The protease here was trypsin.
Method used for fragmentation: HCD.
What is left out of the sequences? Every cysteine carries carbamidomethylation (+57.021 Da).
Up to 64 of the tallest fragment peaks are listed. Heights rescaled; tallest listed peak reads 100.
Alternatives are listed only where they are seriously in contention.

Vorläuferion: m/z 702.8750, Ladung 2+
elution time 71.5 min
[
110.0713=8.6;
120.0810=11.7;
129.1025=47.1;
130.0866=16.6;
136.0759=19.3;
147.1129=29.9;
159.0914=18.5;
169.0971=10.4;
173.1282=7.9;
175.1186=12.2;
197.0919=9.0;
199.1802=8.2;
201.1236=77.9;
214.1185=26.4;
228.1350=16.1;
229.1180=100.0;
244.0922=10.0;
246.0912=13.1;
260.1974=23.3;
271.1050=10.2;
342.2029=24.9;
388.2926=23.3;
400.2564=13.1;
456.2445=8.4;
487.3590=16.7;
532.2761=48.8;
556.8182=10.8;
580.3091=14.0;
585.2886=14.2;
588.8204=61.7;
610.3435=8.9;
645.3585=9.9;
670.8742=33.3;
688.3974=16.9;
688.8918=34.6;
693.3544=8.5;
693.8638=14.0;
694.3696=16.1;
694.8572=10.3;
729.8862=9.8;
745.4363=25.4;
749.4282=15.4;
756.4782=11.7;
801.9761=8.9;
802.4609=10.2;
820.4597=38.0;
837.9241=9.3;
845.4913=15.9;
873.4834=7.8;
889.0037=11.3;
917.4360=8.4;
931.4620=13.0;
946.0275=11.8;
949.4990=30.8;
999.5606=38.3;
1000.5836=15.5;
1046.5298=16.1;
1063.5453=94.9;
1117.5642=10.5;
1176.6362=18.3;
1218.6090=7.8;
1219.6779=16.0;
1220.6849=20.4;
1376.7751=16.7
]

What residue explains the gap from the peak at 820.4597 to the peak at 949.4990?
The spacing of 129.0393 matches glutamate (E), whose residue mass is 129.0426.

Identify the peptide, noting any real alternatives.
* DLINEAM[+15.9949]DVKLK (99%)

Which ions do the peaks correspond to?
{"147.1129": "y1", "260.1974": "y2", "388.2926": "y3", "487.3590": "y4", "749.4282": "y6", "820.4597": "y7", "949.4990": "y8", "1063.5453": "y9", "532.2761": "y9 2+", "1176.6362": "y10", "588.8204": "y10 2+", "645.3585": "y11 2+", "229.1180": "b2", "342.2029": "b3", "456.2445": "b4", "585.2886": "b5", "129.1025": "y1-H2O", "130.0866": "y1-NH3", "1046.5298": "y9-NH3", "556.8182": "y10-CH4SO 2+", "580.3091": "y10-NH3 2+", "201.1236": "a2", "670.8742": "precursor-CH4SO 2+", "693.8638": "precursor-H2O 2+", "228.1350": "internal IN", "244.0922": "internal NE", "694.3696": "precursor-H2O 2+ isotope"}

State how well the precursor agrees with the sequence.
A theoretical m/z of 702.8738 puts the error at +1.7 ppm.

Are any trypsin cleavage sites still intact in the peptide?
Missed cleavage count: 1; located after K10.

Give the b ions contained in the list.
b2, b3, b4 and b5.